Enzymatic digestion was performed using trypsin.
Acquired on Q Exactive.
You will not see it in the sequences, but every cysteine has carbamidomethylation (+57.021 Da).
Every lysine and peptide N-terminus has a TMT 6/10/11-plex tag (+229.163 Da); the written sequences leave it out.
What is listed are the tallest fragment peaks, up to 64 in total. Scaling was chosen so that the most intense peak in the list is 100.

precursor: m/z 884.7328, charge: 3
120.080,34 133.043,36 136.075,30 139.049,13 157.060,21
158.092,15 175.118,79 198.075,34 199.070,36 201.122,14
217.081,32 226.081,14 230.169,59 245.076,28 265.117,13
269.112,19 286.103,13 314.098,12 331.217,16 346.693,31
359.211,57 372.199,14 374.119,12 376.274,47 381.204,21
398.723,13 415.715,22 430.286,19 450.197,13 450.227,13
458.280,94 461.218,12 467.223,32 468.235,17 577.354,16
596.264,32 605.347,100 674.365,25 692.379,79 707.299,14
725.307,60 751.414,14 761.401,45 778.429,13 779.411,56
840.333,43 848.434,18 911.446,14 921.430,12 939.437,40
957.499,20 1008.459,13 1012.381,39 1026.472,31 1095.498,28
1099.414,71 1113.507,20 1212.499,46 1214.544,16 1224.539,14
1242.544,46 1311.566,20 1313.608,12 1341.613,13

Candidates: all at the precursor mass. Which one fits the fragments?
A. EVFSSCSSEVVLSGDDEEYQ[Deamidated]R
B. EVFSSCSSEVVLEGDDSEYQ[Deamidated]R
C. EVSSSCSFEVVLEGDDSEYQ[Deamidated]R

A - EVFSSCSSEVVLSGDDEEYQ[Deamidated]R. Ion matches (b and y): 19 for A, 16 for B and 11 for C.

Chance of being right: 98%
Fragment annotation:
mz,ion
605.35,b3
458.28,b2
175.12,y1
692.38,b4
1099.41,y9
725.31,y5
230.17,intact tag
359.21,b1
779.41,b5
1212.50,y10
1242.54,b9
761.40,b5-H2O
840.33,y6
939.44,b6
1012.38,y8
133.04,imm(C(cam))
199.07,SE-H2O internal
120.08,imm(F)
217.08,SE internal
467.22,y3
596.26,y4
1026.47,b7
136.08,imm(Y)
245.08,DE internal
1095.50,b8-H2O
674.37,b4-H2O
1113.51,b8
1311.57,y11
430.29,a2
577.35,a3
1214.54,a9
331.22,a1
158.09,y1-NH3
707.30,y5-H2O
1224.54,b9-H2O
911.45,a6
201.12,LS internal
751.41,a5
1008.46,b7-H2O
450.20,y3-NH3
1341.61,b10
374.12,DEE internal
921.43,b6-H2O